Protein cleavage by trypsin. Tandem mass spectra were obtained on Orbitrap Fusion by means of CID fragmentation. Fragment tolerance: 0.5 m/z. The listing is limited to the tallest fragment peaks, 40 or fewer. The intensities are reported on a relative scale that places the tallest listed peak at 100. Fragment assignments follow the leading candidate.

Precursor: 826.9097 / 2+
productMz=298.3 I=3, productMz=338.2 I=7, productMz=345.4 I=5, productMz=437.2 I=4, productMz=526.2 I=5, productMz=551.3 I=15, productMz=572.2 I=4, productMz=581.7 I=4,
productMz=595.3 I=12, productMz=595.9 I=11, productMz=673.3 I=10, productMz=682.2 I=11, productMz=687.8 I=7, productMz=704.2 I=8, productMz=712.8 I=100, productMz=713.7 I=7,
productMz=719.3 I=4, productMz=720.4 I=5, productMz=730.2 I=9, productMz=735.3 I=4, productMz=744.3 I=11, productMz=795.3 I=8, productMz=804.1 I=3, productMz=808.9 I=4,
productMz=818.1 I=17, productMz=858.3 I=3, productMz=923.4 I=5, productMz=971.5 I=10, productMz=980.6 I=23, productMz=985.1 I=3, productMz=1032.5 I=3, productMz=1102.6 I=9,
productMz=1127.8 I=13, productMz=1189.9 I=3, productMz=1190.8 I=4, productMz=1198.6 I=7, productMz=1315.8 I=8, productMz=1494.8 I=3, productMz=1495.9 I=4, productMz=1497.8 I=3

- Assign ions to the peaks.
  [(298.3, "a3"), (338.2, "y2"), (526.2, "b5"), (551.3, "y4"), (673.3, "b6"), (682.2, "y5"), (712.8, "y12++"), (730.2, "b7"), (795.3, "y6"), (818.1, "p-H2O++"), (858.3, "b8"), (923.4, "y7"), (971.5, "b9"), (980.6, "y8"), (1102.6, "b10"), (1127.8, "y9"), (1315.8, "b12")]

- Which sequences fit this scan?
  - DLPEAFGQLMNVYR: 0.99

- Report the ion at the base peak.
  m/z 712.8 is labelled y12++, which refers to the last 12 residues (PEAFGQLMNVYR), charge 2+.

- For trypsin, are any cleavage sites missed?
  Count: 0.